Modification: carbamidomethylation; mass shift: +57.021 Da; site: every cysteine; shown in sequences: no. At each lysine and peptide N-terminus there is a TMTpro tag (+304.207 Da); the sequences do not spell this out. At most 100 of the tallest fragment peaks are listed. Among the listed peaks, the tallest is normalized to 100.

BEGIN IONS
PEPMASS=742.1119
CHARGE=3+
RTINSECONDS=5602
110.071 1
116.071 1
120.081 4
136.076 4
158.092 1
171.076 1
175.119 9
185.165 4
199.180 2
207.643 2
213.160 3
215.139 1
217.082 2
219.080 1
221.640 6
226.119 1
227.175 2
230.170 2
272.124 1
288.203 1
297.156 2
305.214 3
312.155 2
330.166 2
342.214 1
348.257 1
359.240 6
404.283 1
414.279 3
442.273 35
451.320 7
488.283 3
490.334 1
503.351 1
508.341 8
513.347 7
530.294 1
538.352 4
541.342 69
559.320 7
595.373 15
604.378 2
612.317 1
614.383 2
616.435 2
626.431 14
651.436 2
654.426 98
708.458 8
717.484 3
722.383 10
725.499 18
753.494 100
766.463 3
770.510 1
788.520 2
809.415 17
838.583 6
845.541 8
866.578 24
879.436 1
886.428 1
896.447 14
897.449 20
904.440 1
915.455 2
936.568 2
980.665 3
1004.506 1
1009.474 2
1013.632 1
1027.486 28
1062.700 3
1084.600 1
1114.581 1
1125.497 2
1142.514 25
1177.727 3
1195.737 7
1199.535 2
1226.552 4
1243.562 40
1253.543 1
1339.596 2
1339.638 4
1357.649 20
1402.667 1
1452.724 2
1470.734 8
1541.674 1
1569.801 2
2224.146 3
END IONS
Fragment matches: y1 = 451.320 | y2 = 538.352 | y3 = 651.436 | y4 = 766.463 | y6 = 936.568 | b1 = 404.283 | b2 = 503.351 | b3 = 616.435 | b4 = 717.484 | b5 = 788.520 | b6 = 845.541 | b8 = 1013.632 | b5-H2O = 770.510 | Imm-F = 120.081 | intact tag = 305.214
ID: VVLTAGPAQFGLDLSK
Confidence in the match: probable
Modified residues: only the fixed ones; Molecular formula: C90[13C]14H172N20[15N]4O28; Explained intensity: 6%; Bonds covered: 12 of 15; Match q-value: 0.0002; Neutral mass: 2223.314 Da; Order not shown by the fragments: P7-A8, Q9-F10, G11-L12

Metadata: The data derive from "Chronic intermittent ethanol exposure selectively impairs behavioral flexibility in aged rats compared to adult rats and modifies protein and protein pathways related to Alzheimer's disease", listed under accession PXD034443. organism=Rattus norvegicus. Sample details: material: hippocampus; time: young adult (8 weeks old at start); tmt mix: ethanol gavage and water gavage rats; fraction: 17. Peptides were produced with trypsin as the protease. Tandem mass spectra were obtained on Q Exactive HF.